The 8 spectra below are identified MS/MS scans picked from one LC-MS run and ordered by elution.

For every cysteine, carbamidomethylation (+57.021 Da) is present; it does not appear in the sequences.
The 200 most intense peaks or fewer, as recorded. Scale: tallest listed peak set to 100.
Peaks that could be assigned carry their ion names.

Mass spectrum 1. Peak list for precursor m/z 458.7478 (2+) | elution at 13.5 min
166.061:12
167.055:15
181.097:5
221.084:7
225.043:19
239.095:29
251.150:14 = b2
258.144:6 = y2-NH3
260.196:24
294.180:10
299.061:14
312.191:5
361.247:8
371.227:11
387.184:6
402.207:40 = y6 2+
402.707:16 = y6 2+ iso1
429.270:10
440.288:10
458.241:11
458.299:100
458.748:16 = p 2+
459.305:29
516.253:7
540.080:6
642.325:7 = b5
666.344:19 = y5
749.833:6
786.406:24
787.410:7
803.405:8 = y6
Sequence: IHEYVQK
Confidence: 0.85
Competing matches: none in contention
Chemical formula: C42H65N11O12; Monoisotopic mass: 915.4814 Da; Bond coverage: 3 of 6; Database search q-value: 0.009; From protein: C4-type zinc ribbon domain-containing protein (aq_1223, O67273)

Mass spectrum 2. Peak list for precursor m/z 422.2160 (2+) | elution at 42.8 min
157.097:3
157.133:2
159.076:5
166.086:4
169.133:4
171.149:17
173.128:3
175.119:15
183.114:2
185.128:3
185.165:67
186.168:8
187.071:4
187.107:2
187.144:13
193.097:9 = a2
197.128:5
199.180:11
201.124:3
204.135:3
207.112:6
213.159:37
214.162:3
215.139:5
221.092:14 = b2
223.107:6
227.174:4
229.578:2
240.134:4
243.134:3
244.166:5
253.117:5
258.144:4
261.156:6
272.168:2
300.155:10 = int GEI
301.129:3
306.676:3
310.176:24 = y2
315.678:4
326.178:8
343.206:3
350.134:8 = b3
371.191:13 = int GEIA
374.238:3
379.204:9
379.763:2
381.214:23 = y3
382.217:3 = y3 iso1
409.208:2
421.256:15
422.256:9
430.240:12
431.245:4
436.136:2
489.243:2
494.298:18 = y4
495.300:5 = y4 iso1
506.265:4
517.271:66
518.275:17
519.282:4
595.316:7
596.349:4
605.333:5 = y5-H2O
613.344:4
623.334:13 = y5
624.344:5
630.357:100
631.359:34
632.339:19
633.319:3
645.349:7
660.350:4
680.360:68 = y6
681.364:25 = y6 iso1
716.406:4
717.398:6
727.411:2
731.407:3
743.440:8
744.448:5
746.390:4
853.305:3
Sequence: YGEIAYK
Confidence: 0.99
Competing matches: none in contention
Chemical formula: C40H58N8O12; Monoisotopic mass: 842.4174 Da; Bond coverage: 5 of 6; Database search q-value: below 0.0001; From protein: Penicillin-binding protein 1A (mrcA, O66874)
Another precursor seems to contribute: VLISSPAR [z=2] - 175.12 y1; 213.16 b2; 343.21 y3; 430.24 y4; 517.27 y5; 630.36 y6; 743.44 y7

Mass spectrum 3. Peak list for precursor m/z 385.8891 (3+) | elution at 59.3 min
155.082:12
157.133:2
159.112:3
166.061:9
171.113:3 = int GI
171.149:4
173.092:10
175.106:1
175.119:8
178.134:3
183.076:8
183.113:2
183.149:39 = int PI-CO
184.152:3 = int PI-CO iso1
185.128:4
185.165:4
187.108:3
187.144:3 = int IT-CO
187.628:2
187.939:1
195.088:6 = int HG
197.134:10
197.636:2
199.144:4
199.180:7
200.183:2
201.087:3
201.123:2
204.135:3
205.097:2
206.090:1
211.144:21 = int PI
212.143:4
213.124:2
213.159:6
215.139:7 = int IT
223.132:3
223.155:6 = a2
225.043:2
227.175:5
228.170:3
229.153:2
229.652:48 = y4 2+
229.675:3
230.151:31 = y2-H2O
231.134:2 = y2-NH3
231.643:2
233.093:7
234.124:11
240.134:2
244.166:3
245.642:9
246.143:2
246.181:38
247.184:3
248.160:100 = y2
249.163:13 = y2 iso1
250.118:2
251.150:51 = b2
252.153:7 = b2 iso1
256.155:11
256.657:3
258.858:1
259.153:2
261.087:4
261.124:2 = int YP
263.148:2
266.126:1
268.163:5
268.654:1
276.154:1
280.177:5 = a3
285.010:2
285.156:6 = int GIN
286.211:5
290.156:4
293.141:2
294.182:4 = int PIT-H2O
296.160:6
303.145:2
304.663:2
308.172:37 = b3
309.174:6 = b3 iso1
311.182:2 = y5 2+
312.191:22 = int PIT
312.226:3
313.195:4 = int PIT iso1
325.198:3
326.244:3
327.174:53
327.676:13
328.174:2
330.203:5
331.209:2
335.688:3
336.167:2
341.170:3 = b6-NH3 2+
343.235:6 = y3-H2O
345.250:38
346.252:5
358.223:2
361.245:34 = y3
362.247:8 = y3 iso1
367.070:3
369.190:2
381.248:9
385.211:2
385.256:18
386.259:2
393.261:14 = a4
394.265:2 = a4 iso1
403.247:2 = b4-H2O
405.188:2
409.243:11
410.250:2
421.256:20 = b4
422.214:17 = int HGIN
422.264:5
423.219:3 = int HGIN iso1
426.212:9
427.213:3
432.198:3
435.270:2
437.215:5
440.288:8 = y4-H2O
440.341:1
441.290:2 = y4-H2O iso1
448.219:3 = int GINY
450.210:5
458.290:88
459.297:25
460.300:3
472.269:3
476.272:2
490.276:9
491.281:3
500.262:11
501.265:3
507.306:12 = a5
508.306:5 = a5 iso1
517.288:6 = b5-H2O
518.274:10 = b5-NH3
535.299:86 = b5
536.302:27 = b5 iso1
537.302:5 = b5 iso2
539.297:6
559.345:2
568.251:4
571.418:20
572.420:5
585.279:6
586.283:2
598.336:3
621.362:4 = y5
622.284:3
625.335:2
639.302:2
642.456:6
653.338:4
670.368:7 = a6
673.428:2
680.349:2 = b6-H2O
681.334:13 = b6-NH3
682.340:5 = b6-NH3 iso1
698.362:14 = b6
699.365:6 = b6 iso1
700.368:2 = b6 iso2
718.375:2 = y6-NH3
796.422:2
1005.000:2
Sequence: LHGINYPITK
Confidence: 0.99
Competing matches: none in contention
Chemical formula: C54H86N14O14; Monoisotopic mass: 1154.6448 Da; Bond coverage: 7 of 9; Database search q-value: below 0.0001; From protein: DUF2795 domain-containing protein (aq_600, O66859)

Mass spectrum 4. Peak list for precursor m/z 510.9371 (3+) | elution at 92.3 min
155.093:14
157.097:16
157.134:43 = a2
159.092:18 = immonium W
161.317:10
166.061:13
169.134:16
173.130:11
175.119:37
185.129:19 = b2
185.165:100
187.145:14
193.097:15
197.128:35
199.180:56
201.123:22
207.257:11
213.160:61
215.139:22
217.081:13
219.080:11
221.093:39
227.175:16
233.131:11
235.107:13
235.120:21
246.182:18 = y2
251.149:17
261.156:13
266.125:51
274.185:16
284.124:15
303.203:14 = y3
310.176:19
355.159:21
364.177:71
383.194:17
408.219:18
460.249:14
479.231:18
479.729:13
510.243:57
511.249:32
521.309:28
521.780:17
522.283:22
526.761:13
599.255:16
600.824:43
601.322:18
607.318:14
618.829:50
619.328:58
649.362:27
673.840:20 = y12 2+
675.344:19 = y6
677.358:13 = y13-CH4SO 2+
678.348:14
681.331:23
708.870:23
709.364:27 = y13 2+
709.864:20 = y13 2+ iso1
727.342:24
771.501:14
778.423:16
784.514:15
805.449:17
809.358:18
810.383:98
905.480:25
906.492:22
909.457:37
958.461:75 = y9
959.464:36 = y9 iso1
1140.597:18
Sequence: LAM[+15.9949]LKPADGWEGVK
Confidence: 0.90
Competing matches: none in contention
Chemical formula: C69H111N17O20S; Monoisotopic mass: 1529.7912 Da; Bond coverage: 6 of 13; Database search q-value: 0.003; From protein: Fumarate hydratase (Fumarase) (fumB, O67654)

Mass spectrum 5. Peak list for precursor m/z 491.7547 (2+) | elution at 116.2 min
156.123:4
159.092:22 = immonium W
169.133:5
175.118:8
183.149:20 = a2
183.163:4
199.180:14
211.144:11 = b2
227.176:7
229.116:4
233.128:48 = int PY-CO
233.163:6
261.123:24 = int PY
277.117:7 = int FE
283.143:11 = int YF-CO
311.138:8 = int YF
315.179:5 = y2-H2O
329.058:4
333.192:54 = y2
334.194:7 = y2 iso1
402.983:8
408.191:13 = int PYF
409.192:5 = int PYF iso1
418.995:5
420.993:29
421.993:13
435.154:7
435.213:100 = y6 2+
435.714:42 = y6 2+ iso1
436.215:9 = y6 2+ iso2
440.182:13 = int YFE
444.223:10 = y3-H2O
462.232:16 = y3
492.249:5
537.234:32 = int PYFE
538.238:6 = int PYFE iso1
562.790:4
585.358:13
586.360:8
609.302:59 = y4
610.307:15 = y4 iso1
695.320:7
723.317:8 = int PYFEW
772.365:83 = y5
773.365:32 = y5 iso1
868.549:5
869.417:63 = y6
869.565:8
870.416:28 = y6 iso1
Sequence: LPYFEWK
Confidence: 0.99
Competing matches: none in contention
Chemical formula: C51H67N9O11; Monoisotopic mass: 981.4960 Da; Bond coverage: 5 of 6; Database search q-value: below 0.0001; From protein: Reverse gyrase 2 (rgy2, O67226)

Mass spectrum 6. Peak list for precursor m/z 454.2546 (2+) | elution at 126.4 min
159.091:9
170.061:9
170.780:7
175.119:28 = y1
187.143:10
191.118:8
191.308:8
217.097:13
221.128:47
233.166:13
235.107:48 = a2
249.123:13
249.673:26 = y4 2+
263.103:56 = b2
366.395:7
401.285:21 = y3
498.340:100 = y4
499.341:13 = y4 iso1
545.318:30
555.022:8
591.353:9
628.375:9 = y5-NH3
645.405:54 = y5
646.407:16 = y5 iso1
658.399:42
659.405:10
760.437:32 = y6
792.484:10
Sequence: FDFPLIR
Confidence: 0.99
Competing matches: none in contention
Chemical formula: C45H66N10O10; Monoisotopic mass: 906.4963 Da; Bond coverage: 5 of 6; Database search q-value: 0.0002; From protein: tRNA uridine 5-carboxymethylaminomethyl modification enzyme MnmG (mnmG, O66962)

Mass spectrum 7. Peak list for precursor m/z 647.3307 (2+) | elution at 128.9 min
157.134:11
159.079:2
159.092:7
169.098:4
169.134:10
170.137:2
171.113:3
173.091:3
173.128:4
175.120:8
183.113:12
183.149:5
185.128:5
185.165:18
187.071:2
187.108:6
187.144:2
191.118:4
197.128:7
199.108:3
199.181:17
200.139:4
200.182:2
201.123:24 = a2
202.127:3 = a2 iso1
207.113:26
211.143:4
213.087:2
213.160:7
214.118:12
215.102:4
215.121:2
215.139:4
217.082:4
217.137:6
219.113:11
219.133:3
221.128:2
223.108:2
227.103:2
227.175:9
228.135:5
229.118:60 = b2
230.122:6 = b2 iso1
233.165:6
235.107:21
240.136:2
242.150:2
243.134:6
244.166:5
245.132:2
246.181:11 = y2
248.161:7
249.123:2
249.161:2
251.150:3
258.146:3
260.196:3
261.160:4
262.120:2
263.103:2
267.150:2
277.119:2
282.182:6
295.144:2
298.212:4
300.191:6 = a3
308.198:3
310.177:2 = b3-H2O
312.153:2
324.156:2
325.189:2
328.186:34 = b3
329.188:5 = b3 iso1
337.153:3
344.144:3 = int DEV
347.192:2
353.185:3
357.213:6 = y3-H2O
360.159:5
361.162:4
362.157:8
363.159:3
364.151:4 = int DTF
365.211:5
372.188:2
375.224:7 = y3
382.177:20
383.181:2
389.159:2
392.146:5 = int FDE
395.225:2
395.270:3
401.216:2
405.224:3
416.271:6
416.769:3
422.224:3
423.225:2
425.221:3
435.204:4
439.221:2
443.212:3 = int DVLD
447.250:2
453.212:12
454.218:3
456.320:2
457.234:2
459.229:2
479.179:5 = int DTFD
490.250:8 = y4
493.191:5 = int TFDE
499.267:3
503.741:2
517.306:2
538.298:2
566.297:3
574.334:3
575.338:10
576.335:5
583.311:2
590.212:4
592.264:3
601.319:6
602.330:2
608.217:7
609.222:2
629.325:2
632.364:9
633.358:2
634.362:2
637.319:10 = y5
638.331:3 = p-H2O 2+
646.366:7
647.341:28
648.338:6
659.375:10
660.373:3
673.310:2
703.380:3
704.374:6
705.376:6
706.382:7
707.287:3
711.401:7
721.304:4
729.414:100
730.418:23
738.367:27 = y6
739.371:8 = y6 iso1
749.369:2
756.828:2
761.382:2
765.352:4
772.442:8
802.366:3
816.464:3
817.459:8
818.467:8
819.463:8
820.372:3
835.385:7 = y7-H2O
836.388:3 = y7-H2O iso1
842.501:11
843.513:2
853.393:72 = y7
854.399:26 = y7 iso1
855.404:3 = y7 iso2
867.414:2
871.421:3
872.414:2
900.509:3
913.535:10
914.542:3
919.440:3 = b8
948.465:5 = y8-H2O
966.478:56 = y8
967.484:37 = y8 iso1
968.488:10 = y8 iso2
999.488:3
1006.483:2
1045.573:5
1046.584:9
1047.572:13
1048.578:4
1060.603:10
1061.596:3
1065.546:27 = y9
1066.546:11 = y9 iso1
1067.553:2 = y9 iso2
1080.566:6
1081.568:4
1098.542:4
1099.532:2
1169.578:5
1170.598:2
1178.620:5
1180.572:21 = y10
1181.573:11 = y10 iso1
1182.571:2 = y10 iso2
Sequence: LDVLDTFDEVK
Confidence: 0.99
Competing matches: none in contention
Chemical formula: C58H92N12O21; Monoisotopic mass: 1292.6500 Da; Bond coverage: 9 of 10; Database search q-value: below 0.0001; From protein: Adenylosuccinate synthetase (purA, O67321)

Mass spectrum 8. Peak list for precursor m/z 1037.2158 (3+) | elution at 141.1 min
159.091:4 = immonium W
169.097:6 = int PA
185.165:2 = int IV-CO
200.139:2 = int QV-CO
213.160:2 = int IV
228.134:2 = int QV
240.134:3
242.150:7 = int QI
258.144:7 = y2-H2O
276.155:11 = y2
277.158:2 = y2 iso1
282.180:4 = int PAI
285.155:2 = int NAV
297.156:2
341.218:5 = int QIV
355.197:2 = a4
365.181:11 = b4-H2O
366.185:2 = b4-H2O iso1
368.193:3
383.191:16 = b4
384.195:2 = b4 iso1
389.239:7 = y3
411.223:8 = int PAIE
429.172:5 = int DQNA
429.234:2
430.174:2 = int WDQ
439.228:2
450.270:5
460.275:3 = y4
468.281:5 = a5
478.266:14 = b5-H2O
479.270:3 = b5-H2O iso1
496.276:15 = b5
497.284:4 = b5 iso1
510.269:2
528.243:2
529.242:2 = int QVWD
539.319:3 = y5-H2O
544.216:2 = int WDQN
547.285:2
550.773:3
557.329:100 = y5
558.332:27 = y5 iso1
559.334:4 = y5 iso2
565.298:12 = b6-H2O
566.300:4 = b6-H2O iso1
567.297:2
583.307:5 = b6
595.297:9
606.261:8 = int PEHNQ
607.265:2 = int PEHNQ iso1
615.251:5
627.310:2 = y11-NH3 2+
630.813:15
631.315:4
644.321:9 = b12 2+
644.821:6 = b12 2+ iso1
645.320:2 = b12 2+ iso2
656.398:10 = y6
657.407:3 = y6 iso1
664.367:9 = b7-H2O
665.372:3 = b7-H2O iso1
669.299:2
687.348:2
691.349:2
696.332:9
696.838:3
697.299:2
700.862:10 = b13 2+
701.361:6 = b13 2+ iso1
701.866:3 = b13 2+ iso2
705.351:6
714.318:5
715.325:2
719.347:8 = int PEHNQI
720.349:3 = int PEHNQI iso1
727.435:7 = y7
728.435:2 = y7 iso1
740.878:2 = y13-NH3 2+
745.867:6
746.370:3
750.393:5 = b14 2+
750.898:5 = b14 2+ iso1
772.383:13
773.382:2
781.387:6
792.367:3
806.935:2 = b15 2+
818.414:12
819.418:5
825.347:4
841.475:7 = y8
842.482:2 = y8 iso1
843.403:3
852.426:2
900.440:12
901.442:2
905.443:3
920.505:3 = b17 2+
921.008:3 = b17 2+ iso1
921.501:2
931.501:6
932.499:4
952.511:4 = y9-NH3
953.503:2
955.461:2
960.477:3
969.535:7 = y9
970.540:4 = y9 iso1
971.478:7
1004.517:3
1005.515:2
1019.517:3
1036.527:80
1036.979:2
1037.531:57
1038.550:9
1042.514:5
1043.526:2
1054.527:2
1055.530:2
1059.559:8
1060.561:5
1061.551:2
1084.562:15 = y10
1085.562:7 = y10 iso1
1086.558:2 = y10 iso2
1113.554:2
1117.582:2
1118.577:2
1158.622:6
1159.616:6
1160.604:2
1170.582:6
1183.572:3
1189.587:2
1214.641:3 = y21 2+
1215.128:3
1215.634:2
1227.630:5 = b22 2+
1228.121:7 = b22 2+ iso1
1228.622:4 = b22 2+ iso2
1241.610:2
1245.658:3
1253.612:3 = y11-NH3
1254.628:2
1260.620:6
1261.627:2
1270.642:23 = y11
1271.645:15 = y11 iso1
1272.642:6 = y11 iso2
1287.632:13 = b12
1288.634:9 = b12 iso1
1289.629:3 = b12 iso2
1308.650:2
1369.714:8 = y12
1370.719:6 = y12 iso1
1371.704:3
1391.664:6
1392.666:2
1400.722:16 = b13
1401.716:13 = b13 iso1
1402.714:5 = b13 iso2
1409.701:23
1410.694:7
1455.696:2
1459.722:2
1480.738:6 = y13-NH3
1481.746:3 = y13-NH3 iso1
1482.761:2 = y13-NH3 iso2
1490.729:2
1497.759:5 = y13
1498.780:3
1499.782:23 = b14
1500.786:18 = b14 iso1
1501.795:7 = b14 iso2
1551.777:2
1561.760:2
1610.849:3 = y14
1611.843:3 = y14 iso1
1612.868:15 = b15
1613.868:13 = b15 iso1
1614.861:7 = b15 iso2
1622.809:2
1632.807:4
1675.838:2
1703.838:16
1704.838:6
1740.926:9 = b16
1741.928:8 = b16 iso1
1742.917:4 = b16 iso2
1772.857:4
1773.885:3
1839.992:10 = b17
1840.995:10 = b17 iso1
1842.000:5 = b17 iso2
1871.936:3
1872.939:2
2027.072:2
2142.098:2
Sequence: [-17.0265]-QLGTISVPEHNQIVIQVWDQNAVPAIEK
Confidence: 0.99
Competing matches: none in contention
Chemical formula: C140H221N37O43; Monoisotopic mass: 3108.6244 Da; Bond coverage: 19 of 27; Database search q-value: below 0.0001; From protein: Ribosome-recycling factor (frr, O66928)

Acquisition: Source organism: Aquifex aeolicus. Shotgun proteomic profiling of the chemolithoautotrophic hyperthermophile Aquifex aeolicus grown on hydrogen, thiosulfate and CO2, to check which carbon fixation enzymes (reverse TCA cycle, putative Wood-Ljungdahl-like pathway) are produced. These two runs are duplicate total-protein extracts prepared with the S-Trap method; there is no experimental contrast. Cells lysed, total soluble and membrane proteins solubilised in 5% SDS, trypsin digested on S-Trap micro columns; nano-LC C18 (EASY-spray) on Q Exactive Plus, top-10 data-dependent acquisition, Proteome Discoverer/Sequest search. Experimental condition: strain: VF5; material: cells; medium: SME mineral medium with thiosulfate under H2/CO2; time: late exponential phase; extract: total protein extract (5% SDS), S-Trap digestion. Proteolysis was carried out with trypsin. The fragmentation method was HCD.